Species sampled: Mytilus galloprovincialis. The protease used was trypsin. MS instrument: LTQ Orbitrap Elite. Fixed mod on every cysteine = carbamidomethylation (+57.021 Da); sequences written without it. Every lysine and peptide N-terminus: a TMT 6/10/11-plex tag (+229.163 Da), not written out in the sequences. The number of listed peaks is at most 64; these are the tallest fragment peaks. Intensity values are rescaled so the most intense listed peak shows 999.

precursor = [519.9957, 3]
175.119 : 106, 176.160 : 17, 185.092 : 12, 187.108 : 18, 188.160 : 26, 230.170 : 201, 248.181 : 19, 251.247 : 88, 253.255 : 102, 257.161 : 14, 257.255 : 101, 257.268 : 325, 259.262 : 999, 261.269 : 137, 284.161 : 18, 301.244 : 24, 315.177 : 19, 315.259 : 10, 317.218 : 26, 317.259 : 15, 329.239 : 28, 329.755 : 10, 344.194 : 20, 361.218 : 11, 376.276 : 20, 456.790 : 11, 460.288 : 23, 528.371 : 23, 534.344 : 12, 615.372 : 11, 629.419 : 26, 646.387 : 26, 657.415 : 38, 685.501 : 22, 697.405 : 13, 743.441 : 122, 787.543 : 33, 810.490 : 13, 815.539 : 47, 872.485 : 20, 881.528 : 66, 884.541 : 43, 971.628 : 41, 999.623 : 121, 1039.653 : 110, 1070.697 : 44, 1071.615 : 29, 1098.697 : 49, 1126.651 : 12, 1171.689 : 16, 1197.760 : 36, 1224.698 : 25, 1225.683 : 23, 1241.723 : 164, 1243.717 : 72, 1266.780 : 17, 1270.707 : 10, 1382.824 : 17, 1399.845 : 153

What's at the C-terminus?
Arginine, symbol R.

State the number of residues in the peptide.
Peptide length = 10 residues.

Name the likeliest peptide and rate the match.
VKEPSVVSVR [99%]

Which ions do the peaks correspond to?
230.170 -> intact tag; 743.441 -> y7; 999.623 -> b5; 175.119 -> y1; 1098.697 -> b6; 815.539 -> b3; 1070.697 -> a6; 971.628 -> a5; 1197.760 -> b7; 787.543 -> a3; 329.239 -> b1; 646.387 -> y6; 301.244 -> a1; 460.288 -> y4; 872.485 -> y8; 344.194 -> y3-NH3; 1266.780 -> b8-H2O; 257.161 -> y2-NH3; 615.372 -> y9^2+; 361.218 -> y3

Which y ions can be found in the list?
y1, y3, y4, y6, y7, y8 and y9.